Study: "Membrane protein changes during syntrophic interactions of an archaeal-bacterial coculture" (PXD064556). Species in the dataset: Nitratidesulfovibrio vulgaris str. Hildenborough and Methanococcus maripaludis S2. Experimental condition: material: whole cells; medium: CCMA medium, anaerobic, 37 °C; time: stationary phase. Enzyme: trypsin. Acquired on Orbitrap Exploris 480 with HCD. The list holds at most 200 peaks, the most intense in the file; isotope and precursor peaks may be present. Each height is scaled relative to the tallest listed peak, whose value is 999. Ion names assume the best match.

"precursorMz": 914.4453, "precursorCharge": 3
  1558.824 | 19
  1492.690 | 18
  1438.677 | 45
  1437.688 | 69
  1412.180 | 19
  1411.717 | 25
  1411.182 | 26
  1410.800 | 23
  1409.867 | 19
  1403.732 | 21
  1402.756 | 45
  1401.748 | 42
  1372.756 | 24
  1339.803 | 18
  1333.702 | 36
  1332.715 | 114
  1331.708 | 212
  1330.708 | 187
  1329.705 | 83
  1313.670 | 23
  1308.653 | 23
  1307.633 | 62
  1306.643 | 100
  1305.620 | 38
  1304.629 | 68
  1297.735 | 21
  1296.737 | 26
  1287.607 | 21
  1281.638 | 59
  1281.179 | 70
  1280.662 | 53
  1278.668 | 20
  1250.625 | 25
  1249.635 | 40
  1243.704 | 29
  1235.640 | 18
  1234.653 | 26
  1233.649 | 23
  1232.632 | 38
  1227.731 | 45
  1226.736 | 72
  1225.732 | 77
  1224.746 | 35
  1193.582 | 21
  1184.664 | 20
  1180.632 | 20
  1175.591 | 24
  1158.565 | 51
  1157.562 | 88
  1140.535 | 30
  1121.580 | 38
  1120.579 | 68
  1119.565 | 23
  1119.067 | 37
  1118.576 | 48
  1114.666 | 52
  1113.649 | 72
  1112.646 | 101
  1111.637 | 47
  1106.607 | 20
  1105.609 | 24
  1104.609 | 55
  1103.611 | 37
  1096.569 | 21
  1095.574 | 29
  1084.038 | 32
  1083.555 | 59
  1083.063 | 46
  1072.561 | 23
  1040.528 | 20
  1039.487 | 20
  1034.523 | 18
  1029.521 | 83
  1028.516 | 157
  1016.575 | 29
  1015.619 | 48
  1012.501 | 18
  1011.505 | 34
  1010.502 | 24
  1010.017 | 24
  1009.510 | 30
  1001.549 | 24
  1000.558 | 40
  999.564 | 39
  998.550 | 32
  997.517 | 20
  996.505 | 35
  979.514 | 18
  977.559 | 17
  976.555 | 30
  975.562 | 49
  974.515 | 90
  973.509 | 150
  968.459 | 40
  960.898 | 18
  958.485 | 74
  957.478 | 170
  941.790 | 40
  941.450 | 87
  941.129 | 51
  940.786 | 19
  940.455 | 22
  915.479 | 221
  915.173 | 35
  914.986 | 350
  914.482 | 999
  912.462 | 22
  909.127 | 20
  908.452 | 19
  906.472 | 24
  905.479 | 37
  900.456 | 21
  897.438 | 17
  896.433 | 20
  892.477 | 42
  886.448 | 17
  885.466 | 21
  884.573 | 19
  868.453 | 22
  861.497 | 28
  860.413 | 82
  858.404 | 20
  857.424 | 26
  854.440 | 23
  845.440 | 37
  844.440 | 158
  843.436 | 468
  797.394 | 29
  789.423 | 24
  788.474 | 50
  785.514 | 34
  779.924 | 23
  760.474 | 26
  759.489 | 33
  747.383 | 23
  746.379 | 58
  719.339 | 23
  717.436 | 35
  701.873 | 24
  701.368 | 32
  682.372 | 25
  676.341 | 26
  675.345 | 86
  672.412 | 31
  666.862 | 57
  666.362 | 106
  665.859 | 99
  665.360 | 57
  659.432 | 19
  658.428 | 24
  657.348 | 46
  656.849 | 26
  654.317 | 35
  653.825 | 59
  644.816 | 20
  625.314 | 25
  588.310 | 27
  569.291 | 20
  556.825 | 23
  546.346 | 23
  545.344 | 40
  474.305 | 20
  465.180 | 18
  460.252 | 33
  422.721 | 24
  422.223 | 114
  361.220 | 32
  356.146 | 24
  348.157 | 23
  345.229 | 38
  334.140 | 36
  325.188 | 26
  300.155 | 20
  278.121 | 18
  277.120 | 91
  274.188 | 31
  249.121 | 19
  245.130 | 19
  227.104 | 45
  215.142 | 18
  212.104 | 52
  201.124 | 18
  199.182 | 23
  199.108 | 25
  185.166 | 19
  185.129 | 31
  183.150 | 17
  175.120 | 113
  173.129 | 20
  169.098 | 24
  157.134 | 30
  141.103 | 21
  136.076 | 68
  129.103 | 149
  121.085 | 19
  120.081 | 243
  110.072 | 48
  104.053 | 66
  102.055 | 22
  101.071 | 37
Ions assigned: 101.071 [Imm-Q], 102.055 [Imm-E], 104.053 [Imm-M], 120.081 [Imm-F], 121.085 [Imm-F iso1], 141.103 [int PA-CO], 169.098 [int PA], 175.120 [y1+], 212.104 [int NP], 215.142 [int LT], 274.188 [y2+], 277.120 [int FE], 278.121 [int FE iso1], 334.140 [int FEG], 345.229 [y3+], 348.157 [int FEA], 422.223 [y8++], 422.721 [y8++ iso1], 460.252 [y4+], 465.180 [int FEGM], 588.310 [y5+], 625.314 [b11++], 644.816 [b12-H2O++], 653.825 [b12++], 675.345 [y6+], 719.339 [b13++], 746.379 [y7+], 747.383 [y7+ iso1], 843.436 [y8+], 844.440 [y8+ iso1], 845.440 [y8+ iso2], 860.413 [b8+], 940.455 [y9-NH3+], 941.450 [y17++], 957.478 [y9+], 958.485 [y9+ iso1], 968.459 [y18-NH3++], 973.509 [b9+], 974.515 [b9+ iso1], 1028.516 [y10+], 1029.521 [y10+ iso1], 1120.579 [b10+], 1121.580 [b10+ iso1], 1140.535 [y11-NH3+], 1157.562 [y11+], 1158.565 [y11+ iso1], 1287.607 [y12-NH3+], 1304.629 [y12+], 1306.643 [b12+], 1437.688 [b13+], 1492.690 [y14+]
Top candidate: KMLTEDAALFEGMFEANPASQDAVR
Reliability: firm
Formula: C118H185N31O40S2 | Intensity explained: 34% | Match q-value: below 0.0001 | Source protein: Prephenate dehydrogenase (DVU_0464, Q72EV4) | Neutral mass: 2740.314 Da | Residues the ladder does not order: K1-A8
Looks chimeric with: IADTLGLDKALIIAPEENTTLALSVR, 3+, precursor 913.19. Ions: 185.129 [b2+], 300.155 [b3+], 361.220 [y3+], 474.305 [y4+], 545.344 [y5+], 658.428 [y6+], 1103.611 [y10+], 1111.637 [b11+], 1329.705 [y12+]